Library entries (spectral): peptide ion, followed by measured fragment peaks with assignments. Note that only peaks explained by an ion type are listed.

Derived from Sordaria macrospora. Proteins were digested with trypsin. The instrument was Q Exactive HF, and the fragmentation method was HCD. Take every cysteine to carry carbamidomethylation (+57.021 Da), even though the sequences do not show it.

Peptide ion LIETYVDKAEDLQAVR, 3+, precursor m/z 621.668
136.076:42.07 "imm. Y"
158.093:4.37 "y1-NH3"
175.119:18.60 "y1"
199.181:100.00 "a2"
213.087:15.19 "ET-H2O internal"
227.175:22.77 "b2"
231.098:3.97 "ET internal"
237.123:16.24 "TY-CO internal"
243.135:3.79 "IE internal"
244.129:6.06 "DK internal"
265.118:15.23 "TY internal"
274.187:4.46 "y2"
345.224:4.92 "y3"
376.150:18.19 "ETY-H2O internal"
394.158:4.35 "ETY internal"
473.281:7.62 "y4"
586.367:25.68 "y5"
701.392:8.14 "y6"
830.439:29.42 "y7"
901.471:59.28 "y8"
1029.560:24.28 "y9"
1144.592:44.87 "y10"
1243.653:8.51 "y11"
Estimated probability: 0.99

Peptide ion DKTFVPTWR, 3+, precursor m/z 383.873
84.082:42.04 "imm. K-NH3"
120.081:49.32 "imm. F"
158.093:11.82 "y1-NH3"
159.092:18.63 "imm. W"
175.120:47.34 "y1"
221.128:27.73 "TF-CO internal"
226.120:6.19 "b2-H2O"
244.130:19.95 "b2"
249.122:8.79 "TF internal"
327.167:5.66 "b3-H2O"
344.170:18.75 "y2-NH3"
361.195:30.71 "y2"
462.247:62.79 "y3"
464.251:9.44 "a4"
474.231:23.07 "b4-H2O"
492.245:40.21 "b4"
541.290:42.77 "y4-H2O"
559.301:100.00 "y4"
Estimated probability: 0.99

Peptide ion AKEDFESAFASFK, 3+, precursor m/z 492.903
102.056:6.24 "imm. E"
120.081:100.00 "imm. F"
129.102:30.66 "y1-H2O"
130.086:14.62 "y1-NH3"
147.113:19.47 "y1"
191.117:7.32 "AF-CO internal"
200.139:5.88 "b2"
219.112:6.79 "AF internal"
263.102:5.25 "DF internal"
294.181:8.34 "y2"
306.143:7.20 "SAF internal"
381.213:14.89 "y3"
434.242:4.65 "y4-H2O"
444.211:4.45 "b4"
452.248:19.02 "y4"
599.323:27.86 "y5"
670.355:4.53 "y6"
757.387:5.59 "y7"
Estimated probability: 0.90